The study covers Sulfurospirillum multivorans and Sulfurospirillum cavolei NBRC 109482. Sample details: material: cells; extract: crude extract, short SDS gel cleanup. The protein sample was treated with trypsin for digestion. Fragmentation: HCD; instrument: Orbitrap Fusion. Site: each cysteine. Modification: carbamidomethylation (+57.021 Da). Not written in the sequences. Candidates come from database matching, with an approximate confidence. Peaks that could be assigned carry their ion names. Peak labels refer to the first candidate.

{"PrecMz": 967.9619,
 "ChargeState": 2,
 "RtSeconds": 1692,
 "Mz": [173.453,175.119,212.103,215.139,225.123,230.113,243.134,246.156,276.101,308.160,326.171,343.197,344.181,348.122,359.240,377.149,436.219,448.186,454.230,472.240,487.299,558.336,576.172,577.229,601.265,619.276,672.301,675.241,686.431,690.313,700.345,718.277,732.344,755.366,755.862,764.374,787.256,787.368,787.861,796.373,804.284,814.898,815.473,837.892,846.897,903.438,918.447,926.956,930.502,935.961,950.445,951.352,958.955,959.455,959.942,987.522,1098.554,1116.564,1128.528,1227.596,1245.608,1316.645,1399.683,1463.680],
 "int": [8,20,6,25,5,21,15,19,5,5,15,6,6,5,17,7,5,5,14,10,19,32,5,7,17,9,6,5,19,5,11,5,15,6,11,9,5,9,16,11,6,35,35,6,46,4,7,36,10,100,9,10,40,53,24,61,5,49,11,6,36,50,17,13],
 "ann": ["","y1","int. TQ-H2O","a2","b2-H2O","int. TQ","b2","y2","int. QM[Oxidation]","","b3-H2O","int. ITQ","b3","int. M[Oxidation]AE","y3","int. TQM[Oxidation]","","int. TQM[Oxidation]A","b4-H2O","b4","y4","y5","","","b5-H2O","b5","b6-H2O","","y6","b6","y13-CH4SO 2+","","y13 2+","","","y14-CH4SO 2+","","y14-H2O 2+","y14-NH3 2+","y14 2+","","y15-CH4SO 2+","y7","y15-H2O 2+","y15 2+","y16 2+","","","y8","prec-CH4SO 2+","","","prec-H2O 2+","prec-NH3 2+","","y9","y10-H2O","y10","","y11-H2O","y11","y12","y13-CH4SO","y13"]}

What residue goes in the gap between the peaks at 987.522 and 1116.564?
gap=129.042; residue=glutamate (E); residue mass=129.043

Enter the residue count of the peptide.
Residue count: 17.

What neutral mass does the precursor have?
Neutral mass: 1933.909 Da; formula: (m/z − 1.00728) × 2.

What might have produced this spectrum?
EITQM[Oxidation]AEEGDEKAQLAR
Estimated confidence: 99%

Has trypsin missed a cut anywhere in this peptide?
Missed after K12; count 1.

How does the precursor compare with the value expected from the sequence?
By calculation the m/z is 967.9598, which means an error of +2.1 ppm.

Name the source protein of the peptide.
Acetate kinase (ackA, A0AA86ALM5, Sulfurospirillum multivorans), residues 287 to 303.

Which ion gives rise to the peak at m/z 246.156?
At m/z 246.156 the ion is y2, which denotes the last 2 residues (AR), charge 1+.